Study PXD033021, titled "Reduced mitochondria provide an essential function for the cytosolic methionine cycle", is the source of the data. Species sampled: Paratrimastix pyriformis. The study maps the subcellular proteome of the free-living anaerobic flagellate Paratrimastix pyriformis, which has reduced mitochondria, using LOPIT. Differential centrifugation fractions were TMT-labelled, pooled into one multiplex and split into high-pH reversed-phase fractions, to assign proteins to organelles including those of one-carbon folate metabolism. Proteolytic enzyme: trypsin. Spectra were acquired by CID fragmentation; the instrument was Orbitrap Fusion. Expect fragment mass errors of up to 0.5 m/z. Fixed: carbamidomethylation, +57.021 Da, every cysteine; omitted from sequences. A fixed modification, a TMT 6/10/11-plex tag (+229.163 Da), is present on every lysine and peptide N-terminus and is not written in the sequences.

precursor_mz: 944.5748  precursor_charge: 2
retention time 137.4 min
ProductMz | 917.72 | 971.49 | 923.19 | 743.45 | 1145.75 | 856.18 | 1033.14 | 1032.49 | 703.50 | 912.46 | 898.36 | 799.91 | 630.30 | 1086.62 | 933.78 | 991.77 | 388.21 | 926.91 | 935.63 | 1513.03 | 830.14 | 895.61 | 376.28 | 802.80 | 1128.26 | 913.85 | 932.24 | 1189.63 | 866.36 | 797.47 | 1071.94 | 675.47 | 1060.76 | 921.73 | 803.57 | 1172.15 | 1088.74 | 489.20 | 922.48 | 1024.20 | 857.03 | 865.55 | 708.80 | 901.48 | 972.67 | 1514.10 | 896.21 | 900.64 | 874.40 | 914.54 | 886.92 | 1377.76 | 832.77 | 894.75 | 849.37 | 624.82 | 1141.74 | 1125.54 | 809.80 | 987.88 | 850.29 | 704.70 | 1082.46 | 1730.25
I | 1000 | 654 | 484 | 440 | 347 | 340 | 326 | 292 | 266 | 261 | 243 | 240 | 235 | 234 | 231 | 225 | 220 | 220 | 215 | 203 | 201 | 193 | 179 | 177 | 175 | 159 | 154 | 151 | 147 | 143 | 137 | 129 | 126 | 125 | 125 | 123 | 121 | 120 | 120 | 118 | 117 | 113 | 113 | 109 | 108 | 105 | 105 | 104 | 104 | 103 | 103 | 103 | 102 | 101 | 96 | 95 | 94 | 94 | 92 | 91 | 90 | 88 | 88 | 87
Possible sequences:
  GTIEILN(+0.98)DVTLIK, 99%
Modifications: deamidation on N7
Theoretical neutral mass: 1887.1334 Da
Error: +0.9 ppm
Intensity explained: 42%
Backbone bonds with an ion: 9 of 12
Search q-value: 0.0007
Protein: 60S acidic ribosomal protein P0 (PAPYR_723, A0ABQ8UW67)
Organism: Paratrimastix pyriformis
Measured neutral mass: 1887.135 Da
Order taken from the database: G1-T2, I3-E4, T10-L11
Ions assigned:
y1: 376.28
b2: 388.21
y2: 489.20
b4: 630.30
y4: 703.50
y4+i: 704.70
b5: 743.45
y5: 802.80
y6-NH3: 900.64
y6: 917.72
parent-H2O²⁺: 935.63
b7: 971.49
b7+i: 972.67
y7: 1032.49
b8: 1086.62
y8: 1145.75
b12: 1513.03
b12+i: 1514.10